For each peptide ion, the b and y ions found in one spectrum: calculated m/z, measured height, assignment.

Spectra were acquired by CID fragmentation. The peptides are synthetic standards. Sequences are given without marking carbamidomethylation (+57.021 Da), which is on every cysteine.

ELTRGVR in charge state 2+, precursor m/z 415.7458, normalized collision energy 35
175.119,27.1 "y1"
243.134,3.0 "b2"
244.159,3.9 "y4++"
274.187,4.6 "y2"
279.156,1.9 "b5++"
294.682,4.4 "y5++"
328.690,3.1 "b6++"
331.209,18.7 "y3"
344.182,4.9 "b3"
351.224,60.7 "y6++"
487.310,100.0 "y4"
500.283,11.5 "b4"
557.304,5.2 "b5"
588.358,4.7 "y5"
656.373,27.5 "b6"
701.442,0.8 "y6"

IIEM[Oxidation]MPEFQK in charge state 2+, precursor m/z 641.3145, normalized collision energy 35
227.175,19.1 "b2"
275.171,4.5 "y2"
324.671,0.7 "y5++"
356.218,14.5 "b3"
390.191,21.4 "y6++"
422.240,17.7 "y3"
463.709,2.0 "y7++"
503.253,16.7 "b4"
528.230,31.9 "y8++"
551.282,5.0 "y4"
584.772,22.1 "y9++"
634.294,10.6 "b5"
648.335,86.7 "y5"
731.347,2.2 "b6"
779.376,16.7 "y6"
860.389,8.5 "b7"
926.411,42.2 "y7"
1007.458,8.4 "b8"
1055.454,100.0 "y8"
1135.516,11.8 "b9"
1168.538,2.8 "y9"

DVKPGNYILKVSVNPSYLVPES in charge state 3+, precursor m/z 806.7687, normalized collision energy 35
235.092,0.1 "y2"
249.140,0.1 "b5++"
332.145,14.1 "y3"
343.198,0.1 "b3"
387.693,0.1 "b7++"
431.214,0.5 "y4"
497.272,0.1 "b5"
544.298,0.3 "y5"
611.315,0.1 "b6"
614.358,0.2 "b11++"
707.361,1.8 "y6"
707.409,1.8 "b13++"
764.430,1.6 "b14++"
766.422,0.6 "y14++"
774.378,0.4 "b7"
856.473,0.4 "b16++"
887.462,0.1 "b8"
891.446,1.0 "y8"
904.496,0.1 "y16++"
938.004,2.0 "b17++"
961.517,0.1 "y17++"
994.546,3.9 "b18++"
1000.546,0.4 "b9"
1005.489,0.8 "y9"
1038.554,0.1 "y19++"
1044.080,100.0 "b19++"
1102.602,0.1 "y20++"
1104.557,0.2 "y10"
1128.641,0.1 "b10"
1191.589,0.1 "y11"
1227.710,0.1 "b11"
1290.658,0.1 "y12"
1314.742,0.1 "b12"
1413.810,0.1 "b13"
1527.853,0.1 "b14"

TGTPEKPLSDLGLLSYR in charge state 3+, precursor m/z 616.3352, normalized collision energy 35
175.119,0.7 "y1"
213.111,0.1 "y3++"
260.124,9.4 "b3"
326.195,3.4 "y5++"
338.182,38.5 "y2"
356.187,2.4 "b7++"
357.177,0.3 "b4"
411.248,4.3 "y7++"
412.729,0.4 "b8++"
425.214,100.0 "y3"
456.245,1.5 "b9++"
486.219,6.5 "b5"
512.277,1.8 "y9++"
513.759,7.8 "b10++"
538.298,87.4 "y4"
568.819,0.3 "y10++"
570.301,14.7 "b11++"
598.812,16.0 "b12++"
617.346,0.2 "y11++"
651.382,21.2 "y5"
655.354,49.2 "b13++"
681.393,1.6 "y12++"
708.404,74.3 "y6"
711.896,59.2 "b14++"
755.412,33.9 "b15++"
794.441,96.0 "y14++"
821.488,3.9 "y7"
824.451,3.3 "b8"
836.943,2.6 "b16++"
844.965,2.2 "y15++"
873.475,0.7 "y16++"
911.483,2.0 "b9"
936.515,1.6 "y8"
1023.547,1.3 "y9"
1026.510,4.8 "b10"
1136.631,0.1 "y10"
1139.594,0.8 "b11"
1196.616,2.8 "b12"
1233.684,0.4 "y11"
1309.700,0.4 "b13"